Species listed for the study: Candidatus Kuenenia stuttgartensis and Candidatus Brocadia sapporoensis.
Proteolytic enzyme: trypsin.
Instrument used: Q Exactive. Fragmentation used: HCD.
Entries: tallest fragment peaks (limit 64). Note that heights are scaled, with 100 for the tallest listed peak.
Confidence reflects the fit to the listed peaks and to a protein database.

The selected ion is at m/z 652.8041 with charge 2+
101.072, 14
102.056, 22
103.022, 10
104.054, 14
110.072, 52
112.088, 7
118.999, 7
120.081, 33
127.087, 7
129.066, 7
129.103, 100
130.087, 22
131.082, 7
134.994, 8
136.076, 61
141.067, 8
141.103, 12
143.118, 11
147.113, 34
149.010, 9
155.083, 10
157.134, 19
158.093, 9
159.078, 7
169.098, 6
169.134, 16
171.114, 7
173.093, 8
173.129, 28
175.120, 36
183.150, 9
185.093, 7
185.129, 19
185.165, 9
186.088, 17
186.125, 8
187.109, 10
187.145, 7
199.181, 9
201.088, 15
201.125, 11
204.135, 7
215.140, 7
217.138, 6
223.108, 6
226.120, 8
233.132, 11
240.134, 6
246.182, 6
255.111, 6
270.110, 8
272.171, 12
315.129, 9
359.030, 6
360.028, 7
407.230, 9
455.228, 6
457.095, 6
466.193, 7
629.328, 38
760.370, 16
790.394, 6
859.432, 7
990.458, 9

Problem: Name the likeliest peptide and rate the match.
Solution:
  GGAEMVMPGDNVK | confident, 99%

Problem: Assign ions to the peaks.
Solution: y(1) (147.113); y(2) (246.182); y(6) (629.328); y(7) (760.370); y(8) (859.432); b(3) (186.088); b(4) (315.129); y(1)-H2O (129.103); y(1)-NH3 (130.087); a(3) (158.093); imm E (102.056); imm M (104.054)

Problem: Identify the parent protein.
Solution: Elongation factor Tu (tufA, Q1Q123, Kuenenia stuttgartiensis), residues 352 to 364 (not unique: other genes encoding it, 2).